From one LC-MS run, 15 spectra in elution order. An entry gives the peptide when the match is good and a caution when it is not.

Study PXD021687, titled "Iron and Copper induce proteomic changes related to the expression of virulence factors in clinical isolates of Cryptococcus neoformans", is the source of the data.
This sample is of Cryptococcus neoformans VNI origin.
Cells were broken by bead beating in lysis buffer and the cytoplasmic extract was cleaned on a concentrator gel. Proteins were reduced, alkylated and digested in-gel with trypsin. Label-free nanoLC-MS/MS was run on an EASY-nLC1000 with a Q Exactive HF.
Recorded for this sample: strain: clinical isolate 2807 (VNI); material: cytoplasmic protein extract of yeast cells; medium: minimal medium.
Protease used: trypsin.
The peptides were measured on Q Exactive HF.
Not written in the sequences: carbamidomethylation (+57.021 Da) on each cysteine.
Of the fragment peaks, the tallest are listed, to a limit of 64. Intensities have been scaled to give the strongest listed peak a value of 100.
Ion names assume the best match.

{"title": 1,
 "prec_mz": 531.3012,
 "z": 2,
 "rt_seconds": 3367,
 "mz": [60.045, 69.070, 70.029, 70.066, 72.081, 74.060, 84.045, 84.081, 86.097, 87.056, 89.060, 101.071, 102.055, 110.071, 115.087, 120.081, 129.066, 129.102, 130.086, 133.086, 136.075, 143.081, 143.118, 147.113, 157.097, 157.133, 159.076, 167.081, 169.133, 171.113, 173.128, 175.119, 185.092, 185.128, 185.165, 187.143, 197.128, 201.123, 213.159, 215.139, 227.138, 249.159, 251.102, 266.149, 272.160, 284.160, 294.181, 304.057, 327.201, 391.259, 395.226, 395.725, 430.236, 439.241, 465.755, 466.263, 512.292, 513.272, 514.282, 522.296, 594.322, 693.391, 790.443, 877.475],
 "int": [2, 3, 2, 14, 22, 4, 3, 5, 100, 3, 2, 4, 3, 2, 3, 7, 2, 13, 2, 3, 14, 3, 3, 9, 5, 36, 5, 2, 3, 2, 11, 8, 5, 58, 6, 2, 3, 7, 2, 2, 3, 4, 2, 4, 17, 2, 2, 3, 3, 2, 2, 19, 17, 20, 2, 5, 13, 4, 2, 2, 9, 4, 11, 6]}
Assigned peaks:
147.113	y1+
294.181	y2+
395.226	y3+
466.263	y4+
594.322	y5+
693.391	y6+
790.443	y7+
395.725	y7++
877.475	y8+
439.241	y8++
185.128	b2+
272.160	b3+
129.102	y1-H2O+
130.086	y1-NH3+
430.236	y8-H2O++
465.755	y9-H2O++
157.133	a2+
522.296	precursor-H2O++
157.097	SP-CO internal
159.076	AS internal
167.081	SP-H2O internal
169.133	PV-CO internal
185.092	SP internal
197.128	PV internal
266.149	SPV-H2O internal
284.160	SPV internal
60.045	immonium S
70.066	immonium P
72.081	immonium V
74.060	immonium T
84.045	immonium Q-NH3
84.081	immonium K-NH3
86.097	immonium L/I
101.071	immonium Q
120.081	immonium F
Sequences that fit:
- IASPVQATFK [0.99]
Elemental formula: C49H80N12O14 | Precursor error: -3.6 ppm | Intensity explained: 78% | Order taken from the database: I1-A2

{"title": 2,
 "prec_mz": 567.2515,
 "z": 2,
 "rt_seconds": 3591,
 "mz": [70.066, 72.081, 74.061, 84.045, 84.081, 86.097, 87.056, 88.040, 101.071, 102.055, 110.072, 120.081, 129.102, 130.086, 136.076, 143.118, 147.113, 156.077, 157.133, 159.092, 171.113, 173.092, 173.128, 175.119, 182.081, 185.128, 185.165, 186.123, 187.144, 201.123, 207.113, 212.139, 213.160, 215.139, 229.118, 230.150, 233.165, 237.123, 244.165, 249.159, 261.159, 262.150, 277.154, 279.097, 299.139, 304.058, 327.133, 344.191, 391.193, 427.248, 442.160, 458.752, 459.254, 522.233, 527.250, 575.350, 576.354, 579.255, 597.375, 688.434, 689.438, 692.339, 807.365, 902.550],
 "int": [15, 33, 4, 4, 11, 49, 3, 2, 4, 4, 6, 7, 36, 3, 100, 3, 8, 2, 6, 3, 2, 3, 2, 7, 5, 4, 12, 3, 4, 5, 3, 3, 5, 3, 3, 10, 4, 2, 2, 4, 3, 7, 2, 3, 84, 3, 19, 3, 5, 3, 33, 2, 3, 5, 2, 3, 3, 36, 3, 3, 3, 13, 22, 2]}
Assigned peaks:
175.119	y1+
262.150	y2+
391.193	y3+
522.233	y4+
579.255	y5+
692.339	y6+
807.365	y7+
327.133	b2+
442.160	b3+
299.139	a2+
143.118	LG-CO internal
171.113	LG internal
201.123	DL-CO internal
229.118	DL internal
279.097	YD internal
84.045	immonium E-H2O
86.097	immonium L/I
88.040	immonium D
102.055	immonium E
136.076	immonium Y
Sequences that fit:
- YYDLGMESR [0.99]
Elemental formula: C49H72N12O17S | Precursor error: +2.2 ppm | Intensity explained: 62% | Order taken from the database: none

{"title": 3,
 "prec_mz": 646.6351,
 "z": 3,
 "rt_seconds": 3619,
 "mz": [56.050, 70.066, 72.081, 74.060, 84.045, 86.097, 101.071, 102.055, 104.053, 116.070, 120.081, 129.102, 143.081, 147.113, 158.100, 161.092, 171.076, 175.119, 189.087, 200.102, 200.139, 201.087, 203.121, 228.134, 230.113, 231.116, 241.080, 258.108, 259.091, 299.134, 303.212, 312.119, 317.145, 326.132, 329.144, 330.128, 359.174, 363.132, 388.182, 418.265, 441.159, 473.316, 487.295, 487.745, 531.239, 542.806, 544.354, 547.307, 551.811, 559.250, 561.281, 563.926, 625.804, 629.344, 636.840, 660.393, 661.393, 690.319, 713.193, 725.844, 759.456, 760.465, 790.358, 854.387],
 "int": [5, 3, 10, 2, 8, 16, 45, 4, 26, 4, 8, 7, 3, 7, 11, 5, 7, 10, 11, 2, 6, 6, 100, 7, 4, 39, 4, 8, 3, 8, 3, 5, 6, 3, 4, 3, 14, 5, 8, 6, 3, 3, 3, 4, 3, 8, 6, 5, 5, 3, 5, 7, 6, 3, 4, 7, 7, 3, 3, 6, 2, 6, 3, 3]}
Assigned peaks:
175.119	y1+
303.212	y2+
473.316	y4+
544.354	y5+
487.745	y9++
561.281	y10++
625.804	y11++
690.319	y12++
725.844	y13++
790.358	y14++
854.387	y15++
231.116	b2+
359.174	b3+
559.250	b5+
203.121	a2+
143.081	AA internal
200.139	VQ-CO internal
201.087	EA internal
228.134	VQ internal
230.113	QE-CO internal
241.080	EE-H2O internal
258.108	QE internal
259.091	EE internal
312.119	EAE-H2O internal
329.144	QEA internal
330.128	EAE internal
72.081	immonium V
84.045	immonium E-H2O
101.071	immonium Q
102.055	immonium E
104.053	immonium M
120.081	immonium F
Sequences that fit:
- MVQEAEEFADEDAAVKR [0.99]
Elemental formula: C81H128N22O31S | Precursor error: -0.1 ppm | Intensity explained: 67% | Order taken from the database: M1-V2, A9-D12, A14-V15

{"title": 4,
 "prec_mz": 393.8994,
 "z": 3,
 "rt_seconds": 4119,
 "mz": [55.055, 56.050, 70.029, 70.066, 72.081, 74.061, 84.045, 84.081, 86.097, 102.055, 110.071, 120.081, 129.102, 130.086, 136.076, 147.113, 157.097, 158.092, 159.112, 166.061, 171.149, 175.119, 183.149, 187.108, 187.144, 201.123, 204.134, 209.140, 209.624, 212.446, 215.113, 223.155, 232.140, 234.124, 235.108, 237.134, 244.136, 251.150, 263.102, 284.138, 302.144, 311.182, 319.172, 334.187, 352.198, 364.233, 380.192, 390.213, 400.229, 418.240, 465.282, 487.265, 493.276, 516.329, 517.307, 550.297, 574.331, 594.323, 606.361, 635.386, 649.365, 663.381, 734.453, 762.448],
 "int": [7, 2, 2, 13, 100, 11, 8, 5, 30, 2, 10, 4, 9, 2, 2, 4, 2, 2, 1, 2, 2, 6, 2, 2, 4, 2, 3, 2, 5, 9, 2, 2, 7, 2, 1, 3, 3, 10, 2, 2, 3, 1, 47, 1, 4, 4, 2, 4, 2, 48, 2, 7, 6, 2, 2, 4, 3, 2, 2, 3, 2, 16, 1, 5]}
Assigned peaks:
175.119	y1+
232.140	y2+
319.172	y3+
418.240	y4+
209.624	y4++
517.307	y5+
574.331	y6+
251.150	b2+
364.233	b3+
493.276	b4+
606.361	b5+
663.381	b6+
762.448	b7+
158.092	y1-NH3+
215.113	y2-NH3+
302.144	y3-NH3+
400.229	y4-H2O+
223.155	a2+
465.282	a4+
635.386	a6+
734.453	a7+
129.102	GV-CO internal
157.097	GV internal
159.112	VS-CO internal
187.108	VS internal
380.192	HLE internal
72.081	immonium V
84.045	immonium E-H2O
86.097	immonium L/I
102.055	immonium E
110.071	immonium H
Sequences that fit:
- LHLELGVVSGR [0.99]
Elemental formula: C52H90N16O15 | Precursor error: -0.7 ppm | Intensity explained: 74% | Order taken from the database: L1-H2

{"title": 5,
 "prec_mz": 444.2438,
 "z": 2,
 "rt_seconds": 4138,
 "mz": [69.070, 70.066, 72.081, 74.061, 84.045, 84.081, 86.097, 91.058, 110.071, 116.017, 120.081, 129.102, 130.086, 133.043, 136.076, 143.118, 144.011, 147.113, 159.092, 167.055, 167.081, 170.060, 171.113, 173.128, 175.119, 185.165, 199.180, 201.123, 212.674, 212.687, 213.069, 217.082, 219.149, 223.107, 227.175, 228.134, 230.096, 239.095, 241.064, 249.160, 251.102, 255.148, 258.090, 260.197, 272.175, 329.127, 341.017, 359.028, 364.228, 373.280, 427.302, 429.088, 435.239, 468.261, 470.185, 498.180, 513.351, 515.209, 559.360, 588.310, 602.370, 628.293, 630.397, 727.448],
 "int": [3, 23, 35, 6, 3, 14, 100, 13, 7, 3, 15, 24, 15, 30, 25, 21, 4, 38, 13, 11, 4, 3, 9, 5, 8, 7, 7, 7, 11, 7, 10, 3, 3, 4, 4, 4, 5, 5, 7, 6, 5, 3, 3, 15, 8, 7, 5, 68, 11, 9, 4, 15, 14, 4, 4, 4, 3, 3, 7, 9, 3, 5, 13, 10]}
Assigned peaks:
147.113	y1+
260.197	y2+
373.280	y3+
559.360	y4+
630.397	y5+
727.448	y6+
364.228	y6++
258.090	b2+
329.127	b3+
515.209	b4+
628.293	b5+
129.102	y1-H2O+
130.086	y1-NH3+
133.043	a1+
230.096	a2+
435.239	precursor-H2O++
199.180	LL-CO internal
227.175	LL internal
468.261	PAWL internal
70.066	immonium P
84.081	immonium K-NH3
86.097	immonium L/I
159.092	immonium W
Sequences that fit:
- CPAWLLK [0.99]
Elemental formula: C42H66N10O9S | Precursor error: -0.5 ppm | Intensity explained: 50% | Order taken from the database: none

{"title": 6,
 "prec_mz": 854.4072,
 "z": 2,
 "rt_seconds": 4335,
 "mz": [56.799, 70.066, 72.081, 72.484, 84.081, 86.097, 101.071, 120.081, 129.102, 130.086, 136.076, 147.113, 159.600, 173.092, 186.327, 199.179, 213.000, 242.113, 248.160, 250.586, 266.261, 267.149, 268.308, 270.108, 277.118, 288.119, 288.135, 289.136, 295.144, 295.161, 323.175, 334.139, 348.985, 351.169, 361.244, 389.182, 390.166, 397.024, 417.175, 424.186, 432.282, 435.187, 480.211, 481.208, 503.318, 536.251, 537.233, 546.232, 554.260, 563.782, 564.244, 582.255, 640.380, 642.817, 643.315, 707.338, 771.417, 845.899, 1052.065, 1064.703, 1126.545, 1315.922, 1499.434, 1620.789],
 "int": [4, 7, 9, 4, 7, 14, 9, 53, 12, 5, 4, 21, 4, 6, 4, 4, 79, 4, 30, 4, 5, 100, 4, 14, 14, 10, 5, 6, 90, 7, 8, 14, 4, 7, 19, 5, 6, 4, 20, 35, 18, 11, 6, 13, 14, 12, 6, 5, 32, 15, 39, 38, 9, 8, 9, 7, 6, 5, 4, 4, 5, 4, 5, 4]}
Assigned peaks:
147.113	y1+
248.160	y2+
361.244	y3+
432.282	y4+
503.318	y5+
640.380	y6+
771.417	y7+
1126.545	y10+
563.782	y10++
642.817	y12++
707.338	y13++
295.144	b2+
424.186	b3+
481.208	b4+
582.255	b5+
129.102	y1-H2O+
130.086	y1-NH3+
564.244	b5-H2O+
267.149	a2+
554.260	a5+
845.899	precursor-NH3++
270.108	EGT-H2O internal
277.118	FE internal
288.119	EGT internal
334.139	FEG internal
435.187	FEGT internal
70.066	immonium P
84.081	immonium K-NH3
86.097	immonium L/I
120.081	immonium F
643.315	y12++ isotope
Sequences that fit:
- FFEGTPEEMHAALTK [0.99]
Elemental formula: C77H114N18O24S | Precursor error: +1.4 ppm | Intensity explained: 72% | Order taken from the database: P6-E8

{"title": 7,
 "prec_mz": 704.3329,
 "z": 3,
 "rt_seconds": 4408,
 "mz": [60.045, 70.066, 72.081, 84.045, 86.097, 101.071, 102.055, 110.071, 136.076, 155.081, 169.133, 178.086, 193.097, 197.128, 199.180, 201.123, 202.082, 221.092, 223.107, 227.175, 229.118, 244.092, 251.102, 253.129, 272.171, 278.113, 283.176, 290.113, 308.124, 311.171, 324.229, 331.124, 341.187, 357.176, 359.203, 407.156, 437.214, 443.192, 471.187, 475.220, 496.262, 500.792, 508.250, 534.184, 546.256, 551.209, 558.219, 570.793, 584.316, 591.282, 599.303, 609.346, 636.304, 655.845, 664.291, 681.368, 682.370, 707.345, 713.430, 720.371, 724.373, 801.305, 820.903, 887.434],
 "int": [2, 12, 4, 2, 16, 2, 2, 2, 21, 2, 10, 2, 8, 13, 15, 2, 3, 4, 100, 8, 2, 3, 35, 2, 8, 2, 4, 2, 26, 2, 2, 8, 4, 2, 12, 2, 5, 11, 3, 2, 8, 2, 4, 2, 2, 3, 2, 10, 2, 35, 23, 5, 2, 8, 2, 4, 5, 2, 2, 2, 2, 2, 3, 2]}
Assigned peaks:
272.171	y2+
359.203	y3+
496.262	y4+
609.346	y5+
724.373	y6+
887.434	y7+
570.793	y10++
599.303	y11++
655.845	y12++
720.371	y13++
820.903	y15++
251.102	b2+
308.124	b3+
471.187	b4+
558.219	b5+
801.305	b7+
707.345	y6-NH3+
290.113	b3-H2O+
60.045	a1+
223.107	a2+
443.192	a4+
155.081	GP internal
193.097	YG-CO internal
201.123	DI-CO internal
202.082	SN internal
221.092	YG internal
229.118	DI internal
244.092	NE internal
311.171	GPGV internal
331.124	SNE internal
357.176	NEI internal
70.066	immonium P
72.081	immonium V
84.045	immonium E-H2O
86.097	immonium L/I
102.055	immonium E
110.071	immonium H
136.076	immonium Y
Sequences that fit:
- SYGYSNEIGPGVYDIHSPR [0.99]
Elemental formula: C94H135N25O31 | Precursor error: +0.6 ppm | Intensity explained: 73% | Order taken from the database: S1-Y2, P10-V12, P18-R19

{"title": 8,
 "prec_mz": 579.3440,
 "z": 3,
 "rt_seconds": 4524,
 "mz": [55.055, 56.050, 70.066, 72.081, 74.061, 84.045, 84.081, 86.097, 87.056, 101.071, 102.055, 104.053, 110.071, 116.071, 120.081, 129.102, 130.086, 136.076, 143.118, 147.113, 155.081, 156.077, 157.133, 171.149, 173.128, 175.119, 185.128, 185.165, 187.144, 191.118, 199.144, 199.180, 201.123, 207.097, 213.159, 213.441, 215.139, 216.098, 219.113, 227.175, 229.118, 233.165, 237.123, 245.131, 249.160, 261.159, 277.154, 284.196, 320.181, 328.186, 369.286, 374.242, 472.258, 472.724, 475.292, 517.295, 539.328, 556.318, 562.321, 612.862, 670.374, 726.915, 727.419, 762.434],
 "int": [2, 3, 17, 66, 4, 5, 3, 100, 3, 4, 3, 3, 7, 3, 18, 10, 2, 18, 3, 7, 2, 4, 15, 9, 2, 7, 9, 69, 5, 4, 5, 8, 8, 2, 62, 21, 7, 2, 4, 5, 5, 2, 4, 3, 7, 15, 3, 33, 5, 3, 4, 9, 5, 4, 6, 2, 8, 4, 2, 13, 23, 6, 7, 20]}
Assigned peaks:
175.119	y1+
556.318	y10++
612.862	y11++
670.374	y12++
726.915	y13++
762.434	y14++
213.159	b2+
284.196	b3+
185.165	a2+
157.133	LA-CO internal
185.128	LA internal
199.180	LI-CO internal
201.123	ID-CO internal
227.175	LI internal
229.118	ID internal
70.066	immonium P
72.081	immonium V
84.045	immonium Q-NH3
86.097	immonium L/I
87.056	immonium N
101.071	immonium Q
727.419	y13++ isotope
Sequences that fit:
- VLAIDLINRPASVQAR [0.90]
Elemental formula: C76H134N24O22 | Precursor error: -0.2 ppm | Intensity explained: 67% | Order taken from the database: V1-L2, I7-A15

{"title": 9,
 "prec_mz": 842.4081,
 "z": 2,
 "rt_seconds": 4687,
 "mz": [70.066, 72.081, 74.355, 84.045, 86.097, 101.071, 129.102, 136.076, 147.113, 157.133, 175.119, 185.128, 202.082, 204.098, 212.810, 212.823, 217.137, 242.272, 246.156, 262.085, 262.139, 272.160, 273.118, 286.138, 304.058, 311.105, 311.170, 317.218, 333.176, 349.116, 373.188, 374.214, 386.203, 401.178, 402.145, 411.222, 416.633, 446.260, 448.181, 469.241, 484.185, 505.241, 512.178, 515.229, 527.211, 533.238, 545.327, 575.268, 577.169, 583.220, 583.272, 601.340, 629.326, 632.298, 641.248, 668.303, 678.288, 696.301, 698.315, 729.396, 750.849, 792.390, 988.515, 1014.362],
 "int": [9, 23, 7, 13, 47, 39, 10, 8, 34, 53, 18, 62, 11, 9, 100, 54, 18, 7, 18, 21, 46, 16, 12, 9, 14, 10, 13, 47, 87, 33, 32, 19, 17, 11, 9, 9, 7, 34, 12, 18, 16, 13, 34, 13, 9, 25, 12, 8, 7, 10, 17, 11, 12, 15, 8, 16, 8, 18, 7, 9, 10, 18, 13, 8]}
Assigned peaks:
147.113	y1+
262.139	y2+
333.176	y3+
446.260	y4+
545.327	y5+
792.390	y7+
988.515	y9+
185.128	b2+
272.160	b3+
386.203	b5+
533.238	b6+
696.301	b7+
129.102	y1-H2O+
698.315	y13-NH3++
311.170	b4-H2O+
469.241	b6-CH4SO+
515.229	b6-H2O+
632.298	b7-CH4SO+
678.288	b7-H2O+
157.133	a2+
505.241	a6+
668.303	a7+
202.082	SGG internal
262.085	GGM[+15.9949] internal
311.105	M[+15.9949]Y internal
349.116	SGGM[+15.9949] internal
373.188	CVL internal
70.066	immonium P
72.081	immonium V
86.097	immonium L/I
136.076	immonium Y
Sequences that fit:
- ALSGGM[+15.9949]YPVSCVLADK [0.99]
Elemental formula: C72H118N18O24S2 | Precursor error: +0.5 ppm | Intensity explained: 56% | Order taken from the database: A1-L2, P8-V9, S10-C11

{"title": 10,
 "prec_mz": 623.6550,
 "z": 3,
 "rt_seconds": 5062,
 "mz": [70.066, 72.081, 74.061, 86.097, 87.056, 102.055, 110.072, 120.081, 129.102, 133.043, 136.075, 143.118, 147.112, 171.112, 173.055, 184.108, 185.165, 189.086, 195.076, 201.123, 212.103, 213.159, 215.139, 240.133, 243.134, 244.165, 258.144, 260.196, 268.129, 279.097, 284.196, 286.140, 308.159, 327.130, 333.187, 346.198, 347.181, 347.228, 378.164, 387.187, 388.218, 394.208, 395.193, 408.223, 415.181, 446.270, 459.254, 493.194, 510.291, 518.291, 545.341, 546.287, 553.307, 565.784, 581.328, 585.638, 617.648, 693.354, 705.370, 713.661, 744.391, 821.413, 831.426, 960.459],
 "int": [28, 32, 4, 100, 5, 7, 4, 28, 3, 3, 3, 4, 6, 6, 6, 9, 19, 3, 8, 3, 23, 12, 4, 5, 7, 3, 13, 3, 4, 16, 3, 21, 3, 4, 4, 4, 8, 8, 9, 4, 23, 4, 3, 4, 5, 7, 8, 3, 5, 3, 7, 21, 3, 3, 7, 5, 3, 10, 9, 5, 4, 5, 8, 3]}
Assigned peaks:
147.112	y1+
74.061	y1++
388.218	y4+
459.254	y5+
546.287	y6+
693.354	y7+
347.181	y7++
821.413	y9+
585.638	y18+++
212.103	b2+
129.102	y1-H2O+
195.076	b2-NH3+
394.208	b4-H2O+
395.193	b4-NH3+
87.056	a1+
184.108	a2+
617.648	precursor-H2O+++
143.118	GI-CO internal
171.112	GI internal
201.123	SL internal
215.139	IE-CO internal
243.134	IE internal
70.066	immonium P
86.097	immonium L/I
102.055	immonium E
110.072	immonium H
120.081	immonium F
Sequences that fit:
- NPSLSLHGIEGAFSAPGSK [0.90]
Elemental formula: C82H129N23O27 | Precursor error: +0.2 ppm | Intensity explained: 57% | Order taken from the database: S3-E10, G11-A12, P16-S18

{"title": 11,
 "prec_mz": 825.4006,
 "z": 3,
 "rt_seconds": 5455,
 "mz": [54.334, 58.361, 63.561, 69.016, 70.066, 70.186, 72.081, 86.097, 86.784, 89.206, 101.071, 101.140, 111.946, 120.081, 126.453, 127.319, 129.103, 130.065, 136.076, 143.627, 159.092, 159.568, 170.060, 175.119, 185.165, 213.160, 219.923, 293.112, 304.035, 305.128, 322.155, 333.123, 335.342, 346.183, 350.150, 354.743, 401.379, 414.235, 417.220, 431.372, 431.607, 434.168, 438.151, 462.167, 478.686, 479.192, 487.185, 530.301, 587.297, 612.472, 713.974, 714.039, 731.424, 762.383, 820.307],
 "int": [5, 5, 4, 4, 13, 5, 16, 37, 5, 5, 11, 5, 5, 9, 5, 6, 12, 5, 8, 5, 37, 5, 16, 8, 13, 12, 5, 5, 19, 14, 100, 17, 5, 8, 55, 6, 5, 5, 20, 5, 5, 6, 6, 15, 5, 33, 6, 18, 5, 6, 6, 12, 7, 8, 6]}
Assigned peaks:
175.119	y1+
346.183	y3+
417.220	y4+
530.301	y5+
350.150	b2+
479.192	b3+
322.155	a2+
293.112	YE internal
70.066	immonium P
86.097	immonium L/I
101.071	immonium Q
136.076	immonium Y
159.092	immonium W
Sequences that fit:
- WYEPEEQEPEKADLSLLAGNR [0.90]
Elemental formula: C109H164N28O38 | Precursor error: +1.5 ppm | Intensity explained: 52% | Order taken from the database: W1-Y2, P4-L16, G19-N20

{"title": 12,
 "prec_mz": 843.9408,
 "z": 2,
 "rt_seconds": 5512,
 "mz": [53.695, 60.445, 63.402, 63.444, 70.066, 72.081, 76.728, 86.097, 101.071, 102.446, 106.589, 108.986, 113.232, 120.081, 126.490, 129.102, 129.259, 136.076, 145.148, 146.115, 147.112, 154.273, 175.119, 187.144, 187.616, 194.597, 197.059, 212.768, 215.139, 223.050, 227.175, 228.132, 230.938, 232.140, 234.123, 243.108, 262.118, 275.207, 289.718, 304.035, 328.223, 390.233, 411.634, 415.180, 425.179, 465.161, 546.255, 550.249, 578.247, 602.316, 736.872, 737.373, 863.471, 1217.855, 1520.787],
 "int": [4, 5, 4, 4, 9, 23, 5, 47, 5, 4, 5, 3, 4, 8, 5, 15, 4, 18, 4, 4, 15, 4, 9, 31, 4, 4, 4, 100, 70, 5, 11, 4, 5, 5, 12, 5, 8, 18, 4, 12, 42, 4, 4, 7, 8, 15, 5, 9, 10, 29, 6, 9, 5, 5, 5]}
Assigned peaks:
147.112	y1+
275.207	y2+
390.233	y3+
602.316	y5+
736.872	y13++
215.139	b2+
328.223	b3+
129.102	y1-H2O+
187.144	a2+
227.175	LL internal
228.132	GGI internal
70.066	immonium P
86.097	immonium L/I
120.081	immonium F
136.076	immonium Y
737.373	y13++ isotope
Sequences that fit:
- TLLYGGIFGYPDDKK [0.90]
Elemental formula: C80H119N17O23 | Precursor error: +0.3 ppm | Intensity explained: 50% | Order taken from the database: T1-L2, Y4-Y10, P11-D12

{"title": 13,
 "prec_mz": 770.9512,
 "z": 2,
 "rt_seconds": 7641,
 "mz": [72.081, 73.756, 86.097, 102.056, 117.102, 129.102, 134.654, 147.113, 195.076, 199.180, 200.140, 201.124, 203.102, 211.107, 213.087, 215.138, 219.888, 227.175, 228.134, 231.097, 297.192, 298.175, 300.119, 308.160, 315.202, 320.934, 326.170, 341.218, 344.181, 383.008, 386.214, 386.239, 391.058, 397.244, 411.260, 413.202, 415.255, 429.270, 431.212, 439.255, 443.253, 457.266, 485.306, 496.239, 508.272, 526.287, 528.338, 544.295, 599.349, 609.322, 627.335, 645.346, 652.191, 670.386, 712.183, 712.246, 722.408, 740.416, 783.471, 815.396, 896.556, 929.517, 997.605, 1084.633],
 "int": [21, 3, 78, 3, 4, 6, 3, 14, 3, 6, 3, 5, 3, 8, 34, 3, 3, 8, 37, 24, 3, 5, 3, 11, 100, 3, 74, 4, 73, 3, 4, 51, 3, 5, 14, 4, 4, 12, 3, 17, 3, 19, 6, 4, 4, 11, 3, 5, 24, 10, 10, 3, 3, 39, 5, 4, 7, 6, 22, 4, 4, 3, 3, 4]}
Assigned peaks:
147.113	y1+
315.202	y3+
386.239	y4+
485.306	y5+
599.349	y6+
670.386	y7+
783.471	y8+
896.556	y9+
997.605	y10+
1084.633	y11+
231.097	b2+
344.181	b3+
457.266	b4+
544.295	b5+
645.346	b6+
129.102	y1-H2O+
200.140	y2-H2O+
201.124	y2-NH3+
297.192	y3-H2O+
298.175	y3-NH3+
213.087	b2-H2O+
326.170	b3-H2O+
439.255	b4-H2O+
526.287	b5-H2O+
627.335	b6-H2O+
740.416	b7-H2O+
102.056	a1+
203.102	a2+
429.270	a4+
199.180	II-CO internal
215.138	TI internal
227.175	II internal
415.255	TIIS internal
72.081	immonium V
86.097	immonium L/I
Sequences that fit:
- ETIISTLLANVAPAK [0.99]
Elemental formula: C69H121N17O22 | Precursor error: +0.4 ppm | Intensity explained: 81% | Order taken from the database: E1-T2, P13-A14

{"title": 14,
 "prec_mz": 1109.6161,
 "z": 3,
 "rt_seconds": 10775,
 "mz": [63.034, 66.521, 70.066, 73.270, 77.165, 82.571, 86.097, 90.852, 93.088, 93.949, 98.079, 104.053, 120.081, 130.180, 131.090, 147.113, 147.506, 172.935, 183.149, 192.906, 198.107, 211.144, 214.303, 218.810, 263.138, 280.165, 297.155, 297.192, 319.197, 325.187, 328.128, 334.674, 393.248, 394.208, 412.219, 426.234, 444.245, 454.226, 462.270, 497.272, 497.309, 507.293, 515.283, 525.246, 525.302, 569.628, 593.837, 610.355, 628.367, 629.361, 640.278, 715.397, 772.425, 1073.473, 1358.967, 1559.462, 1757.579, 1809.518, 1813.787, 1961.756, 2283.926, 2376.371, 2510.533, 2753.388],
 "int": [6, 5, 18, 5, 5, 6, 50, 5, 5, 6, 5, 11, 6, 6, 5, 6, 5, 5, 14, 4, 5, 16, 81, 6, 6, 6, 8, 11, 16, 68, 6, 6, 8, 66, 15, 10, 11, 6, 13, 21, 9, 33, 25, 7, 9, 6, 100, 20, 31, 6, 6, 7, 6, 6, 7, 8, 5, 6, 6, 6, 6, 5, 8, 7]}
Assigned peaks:
147.113	y1+
319.197	y3+
593.837	y12++
444.245	b5+
515.283	b6+
628.367	b7+
715.397	b8+
772.425	b9+
426.234	b5-H2O+
497.272	b6-H2O+
610.355	b7-H2O+
325.187	PLN internal
412.219	PLNS internal
525.302	PLNSI internal
70.066	immonium P
86.097	immonium L/I
104.053	immonium M
Sequences that fit:
- TGTLAAISGGITTLIDMPLNSIPPTTTLSGLATK [0.60]
- none of these [0.40]

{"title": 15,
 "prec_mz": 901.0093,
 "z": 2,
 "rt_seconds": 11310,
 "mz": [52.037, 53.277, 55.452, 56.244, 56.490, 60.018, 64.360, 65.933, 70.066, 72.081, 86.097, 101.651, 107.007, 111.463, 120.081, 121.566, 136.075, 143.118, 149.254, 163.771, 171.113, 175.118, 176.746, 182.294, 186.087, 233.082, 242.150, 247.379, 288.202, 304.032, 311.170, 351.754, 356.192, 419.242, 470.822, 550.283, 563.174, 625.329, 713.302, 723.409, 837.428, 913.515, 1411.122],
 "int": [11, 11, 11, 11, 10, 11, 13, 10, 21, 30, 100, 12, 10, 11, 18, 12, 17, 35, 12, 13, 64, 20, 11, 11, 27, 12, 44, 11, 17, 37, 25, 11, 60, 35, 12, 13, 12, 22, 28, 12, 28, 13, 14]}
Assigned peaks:
175.118	y1+
288.202	y2+
419.242	y3+
550.283	y4+
837.428	y7+
723.409	y13++
171.113	b2+
242.150	b3+
356.192	b4+
625.329	b7+
143.118	a2+
186.087	AN internal
70.066	immonium P
86.097	immonium L/I
Sequences that fit:
- GLANPTALLLSSLMMLR [0.99]
Elemental formula: C79H141N21O22S2 | Precursor error: +2.2 ppm | Intensity explained: 54% | Order taken from the database: G1-L2, P5-A7, S11-L13